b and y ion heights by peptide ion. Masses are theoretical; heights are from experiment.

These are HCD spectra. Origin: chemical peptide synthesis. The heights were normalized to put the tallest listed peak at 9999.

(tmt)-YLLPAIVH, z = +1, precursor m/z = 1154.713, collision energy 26
999.6440/9999 "b(7)"
619.4017/7699 "b(3)"
900.5756/6899 "b(6)"
536.3191/3000 "y(5)"
787.4915/2199 "b(5)"
506.3176/1700 "b(2)"
649.4032/1000 "y(6)"
762.4872/600 "y(7)"
393.2336/500 "b(1)"
156.0768/300 "y(1)"
255.1452/300 "y(2)"
716.4544/300 "b(4)"

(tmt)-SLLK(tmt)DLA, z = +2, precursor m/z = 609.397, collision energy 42
508.3312/9999 "b(5)²⁺"
430.2863/4399 "b(2)"
317.2022/4299 "b(1)"
543.3704/3200 "b(3)"
675.4238/1999 "y(4)"
788.5079/1400 "y(5)"
901.5920/900 "y(6)"
450.8178/800 "b(4)²⁺"
564.8733/600 "b(6)²⁺"

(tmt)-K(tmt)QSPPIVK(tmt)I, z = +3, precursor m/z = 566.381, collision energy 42
401.7630/9999 "b(3)²⁺"
588.4282/5800 "y(3)"
358.2470/5097 "b(2)²⁺"
489.3598/5000 "y(2)"
798.5651/4499 "y(5)"
555.3578/4399 "b(6)²⁺"
895.6178/3701 "y(6)"
294.2177/2300 "b(1)²⁺"
587.4281/2199 "b(1)"
448.3125/2099 "y(6)²⁺"
450.2894/2099 "b(4)²⁺"
715.4867/2099 "b(2)"
555.8578/1899 "y(8)²⁺"
802.5187/1899 "b(3)"
701.5123/1600 "y(4)"
604.8920/1500 "b(7)²⁺"
498.8158/800 "b(5)²⁺"
982.6498/800 "y(7)"
399.7862/700 "y(5)²⁺"
1109.7083/600 "b(6)"
1110.7084/600 "y(8)"
1208.7767/400 "b(7)"
294.7177/300 "y(3)²⁺"
783.5209/200 "b(8)²⁺"

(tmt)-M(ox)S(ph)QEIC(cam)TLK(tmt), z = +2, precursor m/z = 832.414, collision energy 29
376.2757/9999 "y(1)"
750.4381/8500 "y(4)"
863.5222/5800 "y(5)"
1120.6234/5800 "y(7)"
489.3598/4099 "y(2)"
377.2056/3200 "b(1)"
992.5648/3200 "y(6)"
590.4075/2700 "y(3)"
914.3892/1700 "b(5)"
801.3051/1400 "b(4)"
544.2040/1100 "b(2)"

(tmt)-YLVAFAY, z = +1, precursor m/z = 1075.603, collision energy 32
676.4232/9999 "b(4)"
605.3860/9701 "b(3)"
506.3176/9101 "b(2)"
393.2336/5200 "b(1)"
823.4915/4799 "b(5)"
894.5287/2700 "b(6)"
253.1183/100 "y(2)"

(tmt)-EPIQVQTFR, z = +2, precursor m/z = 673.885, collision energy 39
359.2128/9999 "b(1)"
988.5574/9101 "y(8)"
697.4082/5400 "b(4)"
175.1190/5000 "y(1)"
569.3496/3300 "b(3)"
796.4766/1999 "b(5)"
456.2656/1400 "b(2)"
778.4206/1300 "y(6)"
322.1874/900 "y(2)"
551.2936/900 "y(4)"
650.3621/900 "y(5)"
924.5352/900 "b(6)"
423.2350/800 "y(3)"
891.5047/600 "y(7)"
1172.6512/500 "b(8)"
1025.5829/300 "b(7)"

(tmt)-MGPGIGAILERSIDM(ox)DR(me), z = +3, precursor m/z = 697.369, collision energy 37
189.1346/9999 "y(1)"
820.4556/4499 "b(14)²⁺"
813.4490/3501 "b(7)"
361.2107/2800 "b(1)"
572.3064/2300 "b(4)"
451.1969/2199 "y(3)"
742.4119/2199 "b(6)"
418.2321/1999 "b(2)"
926.5331/1600 "b(8)"
685.3904/1200 "b(5)"
662.8841/1000 "b(11)²⁺"
703.3588/700 "y(12)²⁺"
766.3400/700 "y(6)"
304.1616/600 "y(2)"
461.7242/600 "y(7)²⁺"
951.4868/600 "b(16)²⁺"
1039.6172/500 "b(9)"
566.2239/400 "y(4)"
706.4001/400 "b(12)²⁺"
1168.6598/400 "b(10)"
762.9421/300 "b(13)²⁺"

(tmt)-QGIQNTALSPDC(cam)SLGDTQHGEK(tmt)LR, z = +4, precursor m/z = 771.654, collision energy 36
971.4861/9999 "y(15)²⁺"
942.5206/5556 "b(7)"
528.3343/4919 "b(3)"
656.3929/4919 "b(4)"
865.4463/4760 "y(13)²⁺"
1015.0021/4443 "y(16)²⁺"
685.3729/4284 "y(10)²⁺"
599.3487/3650 "y(8)²⁺"
785.4310/3491 "y(12)²⁺"
770.4358/2856 "b(5)"
922.9598/2697 "y(14)²⁺"
871.4835/2539 "b(6)"
647.9932/2221 "y(15)³⁺"
741.9149/2221 "y(11)²⁺"
1071.5442/2063 "y(17)²⁺"
175.1190/1587 "y(1)"
1055.6046/1587 "b(8)"
1142.6367/1428 "b(9)"
415.2502/1269 "b(2)"
831.5250/1269 "y(5)"
1197.6902/1269 "y(8)"
358.2288/952 "b(1)"
968.5839/952 "y(6)"
1369.7385/952 "y(10)"
416.2661/635 "y(5)²⁺"
484.7956/635 "y(6)²⁺"
645.4609/635 "y(3)"
656.8622/635 "y(9)²⁺"
677.0038/476 "y(16)³⁺"
288.2030/317 "y(2)"
1312.7170/317 "y(9)"
548.8249/159 "y(7)²⁺"

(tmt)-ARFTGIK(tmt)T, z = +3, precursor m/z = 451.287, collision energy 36
477.3234/9999 "y(2)"
647.4290/4299 "y(4)"
229.1579/3401 "b(2)²⁺"
875.5300/3100 "b(6)"
381.7266/1999 "b(5)²⁺"
748.4766/1500 "y(5)"
590.4075/1300 "y(3)"
762.4460/1300 "b(5)"
120.0655/1100 "y(1)"
438.2687/1000 "b(6)²⁺"
301.2073/700 "b(1)"
895.5450/700 "y(6)"
457.3084/600 "b(2)"